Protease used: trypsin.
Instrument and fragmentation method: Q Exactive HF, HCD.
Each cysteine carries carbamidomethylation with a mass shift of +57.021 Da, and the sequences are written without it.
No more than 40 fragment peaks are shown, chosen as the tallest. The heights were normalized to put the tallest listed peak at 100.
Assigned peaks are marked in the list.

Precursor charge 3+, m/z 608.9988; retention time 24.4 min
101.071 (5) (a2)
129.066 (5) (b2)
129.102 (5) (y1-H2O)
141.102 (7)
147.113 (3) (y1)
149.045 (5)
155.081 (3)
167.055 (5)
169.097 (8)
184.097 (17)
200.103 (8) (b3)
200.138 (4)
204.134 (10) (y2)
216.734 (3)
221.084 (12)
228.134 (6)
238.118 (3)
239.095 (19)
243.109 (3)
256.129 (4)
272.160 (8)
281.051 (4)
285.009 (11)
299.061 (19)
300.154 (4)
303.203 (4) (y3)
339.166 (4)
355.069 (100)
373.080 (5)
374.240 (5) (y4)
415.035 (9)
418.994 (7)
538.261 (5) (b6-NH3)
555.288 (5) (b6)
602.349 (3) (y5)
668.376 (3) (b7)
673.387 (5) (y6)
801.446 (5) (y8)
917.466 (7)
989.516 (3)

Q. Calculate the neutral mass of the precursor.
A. The expression (m/z − 1.00728) × 3 evaluates to 1823.975 Da.

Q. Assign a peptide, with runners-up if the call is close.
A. GAAQNIIPASTGAAK[+100.0160]AVGK (99%)